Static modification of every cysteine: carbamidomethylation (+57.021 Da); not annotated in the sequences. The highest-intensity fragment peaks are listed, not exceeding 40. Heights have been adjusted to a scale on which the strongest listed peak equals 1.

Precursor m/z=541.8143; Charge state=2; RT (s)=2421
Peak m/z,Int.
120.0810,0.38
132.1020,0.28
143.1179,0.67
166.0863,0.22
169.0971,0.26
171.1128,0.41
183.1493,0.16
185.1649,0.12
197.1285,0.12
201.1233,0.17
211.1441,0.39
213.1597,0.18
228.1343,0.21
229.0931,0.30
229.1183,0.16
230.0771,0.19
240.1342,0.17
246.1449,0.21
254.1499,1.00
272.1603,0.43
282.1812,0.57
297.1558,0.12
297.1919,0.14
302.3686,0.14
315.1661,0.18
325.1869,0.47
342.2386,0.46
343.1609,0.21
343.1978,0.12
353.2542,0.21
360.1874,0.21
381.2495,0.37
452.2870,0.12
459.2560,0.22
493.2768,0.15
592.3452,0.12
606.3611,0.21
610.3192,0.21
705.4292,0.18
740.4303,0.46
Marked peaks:
b3-H2O	254.1499
a2	143.1179
int(PAL)	282.1812
b4-H2O	325.1869
y8	740.4303
b3	272.1603
b2	171.1128
int(PALV)	381.2495
int(GGN)	229.0931
y1	132.1020
int(AP)	169.0971
y5	459.2560
y2	246.1449
b7-H2O	606.3611
y4-NH3	343.1609
y4	360.1874
y2-H2O	228.1343
b8-H2O	705.4292
int(LV)	213.1597
int(APA)	240.1342
y2-NH3	229.1183
b6-H2O	493.2768
int(LV-CO)	185.1649
b4	343.1978
Sequence: GLTAPALVGGNL
Confidence: 0.99
PTMs: none
Precursor error: +0.8 ppm
Share of listed intensity explained: 69%
Bond coverage: 7 of 11
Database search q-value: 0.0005
Protein's organism: Legionella pneumophila
Neutral mass: 1081.614 Da
Cleavage: one end was not made by the enzyme

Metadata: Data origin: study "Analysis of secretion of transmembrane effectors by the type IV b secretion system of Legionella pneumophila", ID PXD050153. The origin of the sample is Legionella pneumophila. Protein cleavage by trypsin. The peptide ions were fragmented by HCD; the mass spectrometer was Q Exactive.